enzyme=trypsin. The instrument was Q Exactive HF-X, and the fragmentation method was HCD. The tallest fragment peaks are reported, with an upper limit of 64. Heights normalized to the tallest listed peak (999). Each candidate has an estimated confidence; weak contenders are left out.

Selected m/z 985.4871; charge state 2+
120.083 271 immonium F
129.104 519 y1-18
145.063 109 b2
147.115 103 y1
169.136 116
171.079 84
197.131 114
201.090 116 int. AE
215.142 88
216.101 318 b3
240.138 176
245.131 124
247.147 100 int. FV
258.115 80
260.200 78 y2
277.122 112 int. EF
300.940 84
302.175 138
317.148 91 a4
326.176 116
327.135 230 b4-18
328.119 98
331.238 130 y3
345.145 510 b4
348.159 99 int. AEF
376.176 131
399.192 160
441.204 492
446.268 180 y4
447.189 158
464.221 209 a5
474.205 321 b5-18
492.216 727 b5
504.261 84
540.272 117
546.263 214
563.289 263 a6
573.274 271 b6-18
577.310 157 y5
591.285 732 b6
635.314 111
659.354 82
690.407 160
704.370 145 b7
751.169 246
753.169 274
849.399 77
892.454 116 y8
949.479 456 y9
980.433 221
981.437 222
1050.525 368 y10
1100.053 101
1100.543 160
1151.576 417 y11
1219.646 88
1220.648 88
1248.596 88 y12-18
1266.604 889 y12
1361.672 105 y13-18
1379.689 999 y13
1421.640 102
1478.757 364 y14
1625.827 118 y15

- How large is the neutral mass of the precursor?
  From (m/z − 1.00728) × 2 we get 1968.960 Da.

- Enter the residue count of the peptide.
  The peptide is 19 residues long.

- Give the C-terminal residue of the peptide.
  Lysine, symbol K.

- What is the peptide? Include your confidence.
  SGAEFVIDTTGSDLMDALK, 0.99

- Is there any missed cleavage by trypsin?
  None.

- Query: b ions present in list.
  b2, b3, b4, b5, b6 and b7.

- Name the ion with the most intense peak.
  The peak at m/z 1379.689 is the ion y13, which here means the last 13 residues (IDTTGSDLMDALK), charge 1+.

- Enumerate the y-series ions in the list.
  y1, y2, y3, y4, y5, y8, y9, y10, y11, y12, y13, y14 and y15.